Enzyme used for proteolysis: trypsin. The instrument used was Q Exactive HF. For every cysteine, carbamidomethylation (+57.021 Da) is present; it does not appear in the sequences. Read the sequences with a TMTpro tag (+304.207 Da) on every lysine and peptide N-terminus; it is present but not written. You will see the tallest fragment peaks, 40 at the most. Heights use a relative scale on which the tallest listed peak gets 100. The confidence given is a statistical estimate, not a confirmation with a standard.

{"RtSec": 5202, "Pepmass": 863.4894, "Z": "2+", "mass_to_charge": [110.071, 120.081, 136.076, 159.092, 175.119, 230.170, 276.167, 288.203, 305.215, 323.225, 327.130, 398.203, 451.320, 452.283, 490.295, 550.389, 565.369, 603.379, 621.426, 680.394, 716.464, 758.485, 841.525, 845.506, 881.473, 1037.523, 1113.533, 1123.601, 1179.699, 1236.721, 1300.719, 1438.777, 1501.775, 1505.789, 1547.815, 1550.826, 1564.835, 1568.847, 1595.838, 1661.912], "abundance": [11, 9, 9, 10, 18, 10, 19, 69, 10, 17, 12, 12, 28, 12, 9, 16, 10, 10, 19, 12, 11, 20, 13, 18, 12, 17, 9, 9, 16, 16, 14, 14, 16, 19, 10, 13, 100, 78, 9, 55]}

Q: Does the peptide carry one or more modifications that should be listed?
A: No, there is none to report.

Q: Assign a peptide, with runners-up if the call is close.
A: GQLLEYTLTDLR 0.99

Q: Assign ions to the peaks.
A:
288.203 → y_2
845.506 → b_5
175.119 → y_1
1438.777 → b_10
881.473 → y_7
716.464 → b_4
603.379 → b_3
305.215 → whole tag
136.076 → imm. Y
1123.601 → y_9
490.295 → b_2

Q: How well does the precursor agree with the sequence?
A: The expected m/z is 863.4889, making the error +0.5 ppm.

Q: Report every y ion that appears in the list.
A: y1, y2, y7 and y9.